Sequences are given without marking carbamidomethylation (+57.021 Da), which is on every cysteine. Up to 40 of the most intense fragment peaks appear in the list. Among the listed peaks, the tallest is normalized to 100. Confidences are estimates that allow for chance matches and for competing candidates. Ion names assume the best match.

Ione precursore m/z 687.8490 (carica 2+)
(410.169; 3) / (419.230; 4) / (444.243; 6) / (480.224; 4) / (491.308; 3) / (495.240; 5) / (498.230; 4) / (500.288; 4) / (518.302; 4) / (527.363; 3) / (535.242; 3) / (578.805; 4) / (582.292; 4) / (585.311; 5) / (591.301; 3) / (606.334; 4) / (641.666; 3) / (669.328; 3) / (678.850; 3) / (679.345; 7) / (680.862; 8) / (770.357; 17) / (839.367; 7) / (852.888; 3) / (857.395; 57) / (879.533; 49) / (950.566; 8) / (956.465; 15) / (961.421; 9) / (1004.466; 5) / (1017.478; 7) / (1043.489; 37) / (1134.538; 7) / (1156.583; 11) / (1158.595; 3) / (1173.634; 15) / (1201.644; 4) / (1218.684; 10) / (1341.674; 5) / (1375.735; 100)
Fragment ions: 419.230 is b4, 495.240 is y5, 500.288 is b5-18, 518.302 is b5, 678.850 is prec-18^2+, 679.345 is prec-17^2+, 770.357 is y8, 839.367 is y9-18, 857.395 is y9, 956.465 is y10, 1043.489 is y11, 1156.583 is y12
Likeliest peptide: FAISVSSTSSSSSK - 90%
PTMs: none; Molecular formula: C57H95N15O24; Calculated monoisotopic mass: 1373.6674 Da; Backbone bonds with an ion: 6 of 13; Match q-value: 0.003; Cleavage: one end was not made by the enzyme

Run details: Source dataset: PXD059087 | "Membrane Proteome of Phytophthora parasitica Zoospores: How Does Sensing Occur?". The sample was obtained from Phytophthora nicotianae. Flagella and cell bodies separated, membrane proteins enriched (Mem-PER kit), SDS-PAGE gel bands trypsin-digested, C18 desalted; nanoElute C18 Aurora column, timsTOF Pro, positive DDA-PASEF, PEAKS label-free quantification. Experimental condition: material: zoospore flagella membrane fraction; time: zoospore stage; medium: V8 liquid medium, then 2% water agar for 7 days, zoospores released in water; extract: membrane-enriched (Mem-PER), SDS-PAGE gel band in-gel tryptic digest. Protease used: trypsin. Instrument = timsTOF Pro.